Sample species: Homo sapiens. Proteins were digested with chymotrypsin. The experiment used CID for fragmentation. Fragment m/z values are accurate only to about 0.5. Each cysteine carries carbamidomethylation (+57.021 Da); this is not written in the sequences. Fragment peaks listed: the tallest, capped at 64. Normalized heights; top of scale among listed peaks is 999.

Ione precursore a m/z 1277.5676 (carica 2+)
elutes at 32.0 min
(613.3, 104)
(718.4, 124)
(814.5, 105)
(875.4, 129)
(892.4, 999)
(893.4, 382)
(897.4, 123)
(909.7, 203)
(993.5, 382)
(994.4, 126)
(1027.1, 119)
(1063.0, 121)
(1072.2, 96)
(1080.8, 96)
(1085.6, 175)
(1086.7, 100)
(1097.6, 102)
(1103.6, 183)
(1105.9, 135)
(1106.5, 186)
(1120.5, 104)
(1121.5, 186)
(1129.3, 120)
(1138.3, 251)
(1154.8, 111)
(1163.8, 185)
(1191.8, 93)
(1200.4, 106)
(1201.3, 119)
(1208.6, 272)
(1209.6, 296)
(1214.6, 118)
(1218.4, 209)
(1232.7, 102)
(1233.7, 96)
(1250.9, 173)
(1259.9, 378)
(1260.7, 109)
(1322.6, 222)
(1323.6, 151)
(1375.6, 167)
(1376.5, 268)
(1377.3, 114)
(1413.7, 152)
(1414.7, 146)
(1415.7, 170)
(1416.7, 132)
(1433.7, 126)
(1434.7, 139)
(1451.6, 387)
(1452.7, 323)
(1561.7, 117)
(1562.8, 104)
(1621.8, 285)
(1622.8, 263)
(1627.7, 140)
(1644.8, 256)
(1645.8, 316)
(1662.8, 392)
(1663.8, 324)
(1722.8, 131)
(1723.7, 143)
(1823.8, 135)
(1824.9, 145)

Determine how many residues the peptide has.
A total of 24 residues.

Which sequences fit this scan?
1. EVDGTTQTTGIENSKTPQNSADCT | secure

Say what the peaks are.
814.5 b8-18; 875.4 y8-17; 892.4 y8; 893.4 y8 isotope; 993.5 y9; 994.4 y9 isotope; 1027.1 y19^2; 1085.6 b11-18; 1086.7 b11-18 isotope; 1103.6 b11; 1121.5 y10; 1163.8 y22^2; 1208.6 y11; 1214.6 b12-18; 1232.7 b12; 1233.7 b12 isotope; 1322.6 y12; 1323.6 y12 isotope; 1415.7 b14-18; 1416.7 b14-18 isotope; 1433.7 b14; 1451.6 y13; 1452.7 y13 isotope; 1561.7 b15; 1562.8 b15 isotope; 1621.8 y15; 1622.8 y15 isotope; 1644.8 b16-18; 1645.8 b16-17; 1662.8 b16; 1663.8 b16 isotope; 1722.8 y16; 1723.7 y16 isotope; 1823.8 y17; 1824.9 y17 isotope

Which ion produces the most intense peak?
The peak at m/z 892.4 comes from y8, that is, the last 8 residues (PQNSADCT), charge 1+.

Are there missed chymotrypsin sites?
The peptide contains none.

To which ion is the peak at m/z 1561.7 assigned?
m/z 1561.7 = b15; the first 15 residues (EVDGTTQTTGIENSK), charge 1+.

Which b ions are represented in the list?
b11, b12, b14, b15 and b16.